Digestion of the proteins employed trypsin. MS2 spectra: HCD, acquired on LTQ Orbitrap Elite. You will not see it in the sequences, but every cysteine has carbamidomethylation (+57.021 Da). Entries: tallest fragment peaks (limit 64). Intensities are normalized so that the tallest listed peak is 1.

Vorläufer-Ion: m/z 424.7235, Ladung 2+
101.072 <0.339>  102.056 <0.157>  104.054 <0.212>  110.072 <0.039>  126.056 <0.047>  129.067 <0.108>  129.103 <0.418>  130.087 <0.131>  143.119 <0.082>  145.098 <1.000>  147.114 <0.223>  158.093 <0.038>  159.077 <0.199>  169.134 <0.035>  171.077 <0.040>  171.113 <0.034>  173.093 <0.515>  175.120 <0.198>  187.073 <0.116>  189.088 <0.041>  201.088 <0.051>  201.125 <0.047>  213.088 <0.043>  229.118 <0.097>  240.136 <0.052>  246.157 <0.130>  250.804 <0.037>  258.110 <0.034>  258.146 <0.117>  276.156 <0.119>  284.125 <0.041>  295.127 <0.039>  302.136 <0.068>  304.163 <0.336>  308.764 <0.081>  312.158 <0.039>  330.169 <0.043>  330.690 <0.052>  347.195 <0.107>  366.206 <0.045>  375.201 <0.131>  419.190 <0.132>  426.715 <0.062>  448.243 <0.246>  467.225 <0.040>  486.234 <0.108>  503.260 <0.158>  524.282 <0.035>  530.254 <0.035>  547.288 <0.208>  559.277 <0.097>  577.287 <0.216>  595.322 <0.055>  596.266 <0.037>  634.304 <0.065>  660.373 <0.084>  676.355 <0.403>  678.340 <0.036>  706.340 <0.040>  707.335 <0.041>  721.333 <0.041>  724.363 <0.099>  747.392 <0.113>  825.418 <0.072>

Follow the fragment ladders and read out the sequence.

The 2+ precursor at m/z 424.7235 corresponds to a neutral mass of 847.432 Da.

The y series goes from the C-terminus, and its starting value is water plus a proton (19.018):
y1 147.114: +128.096 = K
y2 276.156: +129.042 = E
y3 347.195: +71.039 = A
y4 448.243: +101.048 = T
y5 577.287: +129.044 = E
y6 676.355: +99.068 = V
y7 747.392: +71.037 = A
From the last y ion up to MH+: 101.05 = T

TAVETAEK, calculated mass 847.429 Da, is the peptide that was matched.

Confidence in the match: near certain, 99%
Peak assignments:
Imm-E: 102.056
y1-18: 129.103
y1-17: 130.087
internal AV-28: 143.119
a2: 145.098
y1: 147.114
internal AV: 171.113
b2: 173.093
internal AE: 201.088
internal VE-28: 201.125
internal VE: 229.118
y2-18: 258.146
y2: 276.156
internal ETA-18: 284.125
internal ETA: 302.136
y3-17: 330.169
y3: 347.195
y4: 448.243
y5-18: 559.277
y5: 577.287
y6: 676.355
y7: 747.392